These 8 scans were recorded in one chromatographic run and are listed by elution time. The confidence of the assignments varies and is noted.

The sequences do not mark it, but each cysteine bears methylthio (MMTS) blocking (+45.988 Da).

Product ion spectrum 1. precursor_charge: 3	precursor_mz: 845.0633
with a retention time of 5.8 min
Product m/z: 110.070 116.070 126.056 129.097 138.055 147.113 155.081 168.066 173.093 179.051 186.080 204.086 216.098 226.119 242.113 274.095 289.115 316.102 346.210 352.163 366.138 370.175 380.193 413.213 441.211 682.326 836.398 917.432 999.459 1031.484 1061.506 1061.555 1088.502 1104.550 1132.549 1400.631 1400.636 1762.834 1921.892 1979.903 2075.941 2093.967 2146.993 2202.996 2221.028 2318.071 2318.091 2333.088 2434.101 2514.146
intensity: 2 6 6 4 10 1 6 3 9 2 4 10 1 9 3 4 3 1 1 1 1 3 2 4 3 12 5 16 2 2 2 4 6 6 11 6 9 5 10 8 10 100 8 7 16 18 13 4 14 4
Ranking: {"LHELAEQRKQQDCAPGSGPM[Oxidation]FK isolated at M+1": "55%", "LHELAEQRKQQDCAP[Oxidation]GSGPMFK isolated at M+1": "5%"}
Fragment annotation for the leading candidate:
Imm-H	110.070
y1	147.113
y7(2+)	370.175
b3	380.193
y3	441.211
y6	682.326
y8	836.398
b16-NH3(2+)	917.432
b20-H2O	2221.028

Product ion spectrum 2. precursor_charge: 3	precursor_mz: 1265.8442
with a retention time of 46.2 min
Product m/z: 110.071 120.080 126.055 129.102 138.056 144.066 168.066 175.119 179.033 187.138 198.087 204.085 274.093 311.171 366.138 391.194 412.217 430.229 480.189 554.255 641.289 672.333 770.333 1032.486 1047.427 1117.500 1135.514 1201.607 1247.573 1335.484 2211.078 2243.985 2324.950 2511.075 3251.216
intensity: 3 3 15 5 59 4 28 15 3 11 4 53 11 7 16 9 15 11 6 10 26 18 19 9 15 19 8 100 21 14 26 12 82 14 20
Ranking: {"LTNTIDETCSETDPATIN[Deamidated]EHIDHCCKESYSER isolated at M+2": "90%"}
Fragment annotation:
Imm-H	110.071
y1	175.119
b3-H2O	311.171
y3	391.194
b4-H2O	412.217
b4	430.229
y4	554.255
y5	641.289
y6	770.333
y8	1047.427
y19	2324.950
y27	3251.216

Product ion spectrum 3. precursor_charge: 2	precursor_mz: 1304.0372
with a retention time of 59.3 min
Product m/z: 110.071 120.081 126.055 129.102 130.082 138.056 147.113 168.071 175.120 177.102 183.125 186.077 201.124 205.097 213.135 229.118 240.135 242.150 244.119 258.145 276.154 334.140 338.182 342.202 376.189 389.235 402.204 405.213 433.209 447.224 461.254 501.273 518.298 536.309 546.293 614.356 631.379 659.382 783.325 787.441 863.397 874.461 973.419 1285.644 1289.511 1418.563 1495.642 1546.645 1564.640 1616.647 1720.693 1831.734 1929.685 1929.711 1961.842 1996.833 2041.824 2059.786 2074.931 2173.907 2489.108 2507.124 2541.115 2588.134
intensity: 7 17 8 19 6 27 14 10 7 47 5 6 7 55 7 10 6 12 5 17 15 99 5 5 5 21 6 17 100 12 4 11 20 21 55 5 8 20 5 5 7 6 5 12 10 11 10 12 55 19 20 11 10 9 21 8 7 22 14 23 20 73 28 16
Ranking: {"GFEGILQSCCHDAHIDTCFLEK isolated at M+3": "65%"}
Fragment annotation:
Imm-H	110.071
Imm-F	120.081
y1-H2O	129.102
y1	147.113
a2	177.102
b2	205.097
y2-H2O	258.145
y2	276.154
b3	334.140
y3	389.235
internal-FEGI	447.224
y4-H2O	518.298
y4	536.309

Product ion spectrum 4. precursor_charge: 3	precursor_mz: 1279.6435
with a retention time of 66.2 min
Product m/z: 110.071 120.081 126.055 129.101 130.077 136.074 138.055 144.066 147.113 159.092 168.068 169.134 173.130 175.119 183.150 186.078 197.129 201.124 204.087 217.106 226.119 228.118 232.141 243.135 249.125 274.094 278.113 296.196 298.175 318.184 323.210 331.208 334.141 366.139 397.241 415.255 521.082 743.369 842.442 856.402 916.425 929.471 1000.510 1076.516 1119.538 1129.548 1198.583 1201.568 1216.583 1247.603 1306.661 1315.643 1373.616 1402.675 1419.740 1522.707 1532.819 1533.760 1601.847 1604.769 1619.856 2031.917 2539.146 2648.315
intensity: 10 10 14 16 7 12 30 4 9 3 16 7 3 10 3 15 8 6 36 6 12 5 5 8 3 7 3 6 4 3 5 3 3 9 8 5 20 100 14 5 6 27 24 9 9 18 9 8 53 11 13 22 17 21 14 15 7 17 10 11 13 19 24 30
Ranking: {"VTITLTDVNDNPPKFPQSVYAMSVSEASVPGEEVGR isolated at M+3": "75%", "VTITLTDVNDN[Deamidated]PPKFPQSVYAMSVSEASVPGEEVGR isolated at M+2": "5%", "VTITLTDVN[Deamidated]DNPPKFPQSVYAMSVSEASVPGEEVGR isolated at M+2": "5%"}
Fragment annotation for the leading candidate:
Imm-F	120.081
Imm-Y	136.074
internal-VP-CO	169.134
a2	173.130
y1	175.119
internal-VP	197.129
b2	201.124
internal-PQ	226.119
y2	232.141
b3-H2O	296.196
internal-PPK	323.210
y3	331.208
b4-H2O	397.241
b4	415.255
y7	743.369
y8	842.442
y9	929.471
y10	1000.510
y11	1129.548
y12-H2O	1198.583
y12	1216.583
y13	1315.643
y14	1402.675
y16	1604.769
y25	2648.315

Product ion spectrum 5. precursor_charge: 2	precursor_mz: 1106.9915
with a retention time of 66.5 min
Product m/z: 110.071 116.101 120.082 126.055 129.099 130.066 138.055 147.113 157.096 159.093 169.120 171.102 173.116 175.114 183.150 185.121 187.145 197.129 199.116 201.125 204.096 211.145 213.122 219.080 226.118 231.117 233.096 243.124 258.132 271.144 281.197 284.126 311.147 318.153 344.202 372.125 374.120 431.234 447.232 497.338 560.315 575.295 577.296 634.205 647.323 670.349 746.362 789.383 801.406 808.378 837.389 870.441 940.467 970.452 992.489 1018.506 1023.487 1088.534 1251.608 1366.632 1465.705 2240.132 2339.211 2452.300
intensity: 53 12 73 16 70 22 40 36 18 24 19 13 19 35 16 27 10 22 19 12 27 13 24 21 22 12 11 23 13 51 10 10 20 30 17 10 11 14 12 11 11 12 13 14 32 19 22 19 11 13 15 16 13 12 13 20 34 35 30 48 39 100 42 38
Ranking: {"EMEEDIVDLDSFVDQHYK isolated at M+1": "99%"}
Fragment annotation:
Imm-H	110.071
Imm-F	120.082
y1	147.113
a2	233.096
b3-H2O	372.125
internal-EED	374.120
y3	447.232
y4	575.295
b5	634.205
y6	789.383
y8	1023.487
y10	1251.608
y11	1366.632
y12	1465.705

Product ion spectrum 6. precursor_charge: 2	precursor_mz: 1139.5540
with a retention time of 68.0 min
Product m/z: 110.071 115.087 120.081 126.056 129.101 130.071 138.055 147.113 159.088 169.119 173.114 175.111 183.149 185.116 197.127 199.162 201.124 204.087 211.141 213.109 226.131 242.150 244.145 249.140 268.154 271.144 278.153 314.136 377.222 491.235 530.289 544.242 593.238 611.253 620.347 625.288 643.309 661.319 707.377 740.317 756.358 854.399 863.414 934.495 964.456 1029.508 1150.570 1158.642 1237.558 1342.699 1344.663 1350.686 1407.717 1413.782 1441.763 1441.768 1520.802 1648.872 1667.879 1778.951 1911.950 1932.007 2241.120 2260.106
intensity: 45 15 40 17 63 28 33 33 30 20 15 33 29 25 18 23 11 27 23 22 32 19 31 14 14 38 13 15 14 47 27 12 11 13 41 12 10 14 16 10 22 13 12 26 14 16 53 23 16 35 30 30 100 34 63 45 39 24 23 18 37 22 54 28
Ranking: {"FTM[Oxidation]NTFLGSISEGSAVGSVVMK": "90%"}
Fragment annotation:
Imm-F	120.081
y1-H2O	129.101
y1	147.113
y2	278.153
y3	377.222
b5-H2O	593.238
b5	611.253
y6	620.347
b6-H2O	740.317
y10	934.495
y12	1150.570
y14	1350.686
y15	1407.717
y16	1520.802
y17	1667.879

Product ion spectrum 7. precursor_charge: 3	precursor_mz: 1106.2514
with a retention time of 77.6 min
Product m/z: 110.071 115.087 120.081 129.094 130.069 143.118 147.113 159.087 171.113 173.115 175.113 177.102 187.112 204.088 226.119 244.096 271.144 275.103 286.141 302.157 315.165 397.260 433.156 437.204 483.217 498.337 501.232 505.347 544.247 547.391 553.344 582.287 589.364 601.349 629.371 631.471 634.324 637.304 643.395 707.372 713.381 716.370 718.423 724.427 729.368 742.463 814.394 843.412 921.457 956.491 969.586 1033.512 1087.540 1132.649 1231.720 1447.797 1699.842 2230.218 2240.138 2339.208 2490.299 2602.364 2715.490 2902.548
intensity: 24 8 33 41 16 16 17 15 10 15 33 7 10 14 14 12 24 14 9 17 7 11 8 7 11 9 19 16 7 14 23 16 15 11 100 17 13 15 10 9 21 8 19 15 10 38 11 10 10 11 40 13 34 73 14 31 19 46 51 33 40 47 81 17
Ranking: {"AVDQSVILMEPDKELTVDTVYNLLPTQKR isolated at M+1": "90%"}
Fragment annotation:
a2	143.118
b2	171.113
b3	286.141
internal-QSV	315.165
b5-H2O	483.217
b5	501.232
b6-H2O	582.287
y5	629.371
b7	713.381
y6	742.463
y8	969.586
y9	1132.649
y10	1231.720
y12	1447.797
y19	2230.218
y21	2490.299
y25	2902.548

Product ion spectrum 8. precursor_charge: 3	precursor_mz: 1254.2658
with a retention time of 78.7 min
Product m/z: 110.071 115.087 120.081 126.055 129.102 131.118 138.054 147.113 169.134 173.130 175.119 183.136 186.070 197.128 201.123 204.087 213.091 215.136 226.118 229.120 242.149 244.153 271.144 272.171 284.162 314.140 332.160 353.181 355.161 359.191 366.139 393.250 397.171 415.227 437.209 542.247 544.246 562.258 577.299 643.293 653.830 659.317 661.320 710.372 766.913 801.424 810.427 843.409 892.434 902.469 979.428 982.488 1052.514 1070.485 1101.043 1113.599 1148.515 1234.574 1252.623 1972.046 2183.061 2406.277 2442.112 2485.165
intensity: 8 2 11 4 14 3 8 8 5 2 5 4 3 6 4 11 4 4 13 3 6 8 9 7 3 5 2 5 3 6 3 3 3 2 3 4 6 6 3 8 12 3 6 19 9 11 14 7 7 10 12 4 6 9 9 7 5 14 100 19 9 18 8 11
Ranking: {"ELDGPSHRPAVFLLSPSPQESTN[Deamidated]GN[Deamidated]GEVSLTCFVK": "65%", "ELDGPSHRPAVFLLSPSPQ[Deamidated]ESTN[Deamidated]GNGEVSLTCFVK": "10%", "ELDGPSHRPAVFLLSPSPQ[Deamidated]ESTNGN[Deamidated]GEVSLTCFVK": "10%"}
Fragment annotation for the leading candidate:
Imm-H	110.071
Imm-F	120.081
y1-H2O	129.102
y1	147.113
y3(2+)	197.128
a2	215.136
internal-PQE	355.161
y3	393.250
b4-H2O	397.171
y4	542.247
y5	643.293
b12(2+)	653.830
b13(2+)	710.372
b14(2+)	766.913
b15-H2O(2+)	801.424
b15(2+)	810.427
y7	843.409
b8	892.434
b17(2+)	902.469
y18(2+)	979.428

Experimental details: Taxon: Acipenser baerii. Seminal plasma by double centrifugation, 3 kDa concentration; TCEP reduction, MMTS alkylation, trypsin digestion, HLB desalting; Evosep One with C18 column, Orbitrap Exploris 480 DDA HCD, four MS1 ranges (350-600, 600-800, 800-1400, 350-1400 m/z). The sample: material: seminal plasma; treatment: LH-RH injection. The proteins underwent trypsin digestion. The peptides were measured on Orbitrap Exploris 480.